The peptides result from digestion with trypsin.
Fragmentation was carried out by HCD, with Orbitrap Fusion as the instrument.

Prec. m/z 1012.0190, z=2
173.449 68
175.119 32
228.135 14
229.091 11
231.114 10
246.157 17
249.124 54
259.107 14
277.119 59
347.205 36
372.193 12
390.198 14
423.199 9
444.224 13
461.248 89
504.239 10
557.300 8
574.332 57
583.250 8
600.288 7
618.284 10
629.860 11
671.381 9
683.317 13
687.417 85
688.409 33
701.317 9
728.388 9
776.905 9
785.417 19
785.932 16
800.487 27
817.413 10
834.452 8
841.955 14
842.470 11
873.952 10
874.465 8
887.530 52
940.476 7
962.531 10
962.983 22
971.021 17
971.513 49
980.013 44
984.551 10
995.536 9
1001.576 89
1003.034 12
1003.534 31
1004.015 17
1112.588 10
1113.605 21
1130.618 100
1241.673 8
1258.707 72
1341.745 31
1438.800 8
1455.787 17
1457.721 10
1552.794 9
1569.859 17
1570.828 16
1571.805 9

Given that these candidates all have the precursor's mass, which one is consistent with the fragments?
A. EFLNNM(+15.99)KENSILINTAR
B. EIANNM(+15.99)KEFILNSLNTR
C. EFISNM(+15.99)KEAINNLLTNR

A.

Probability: 99%
Annotation:
- y1, 175.119
- y2, 246.157
- y3, 347.205
- y4, 461.248
- y5, 574.332
- y6, 687.417
- y7, 800.487
- y8, 887.530
- y9, 1001.576
- y10, 1130.618
- y11, 1258.707
- y11++, 629.860
- y14++, 817.413
- y15++, 873.952
- b2, 277.119
- b3, 390.198
- b4, 504.239
- b5, 618.284
- y4-NH3, 444.224
- y5-NH3, 557.300
- y9-NH3, 984.551
- y10-H2O, 1112.588
- y10-NH3, 1113.605
- y11-NH3, 1241.673
- y12-CH4SO, 1341.745
- y13-CH4SO, 1455.787
- y14-CH4SO++, 785.417
- b2-H2O, 259.107
- b3-H2O, 372.193
- b5-H2O, 600.288
- a2, 249.124
- prec-CH4SO++, 980.013
- int(LN), 228.135
- int(NN), 229.091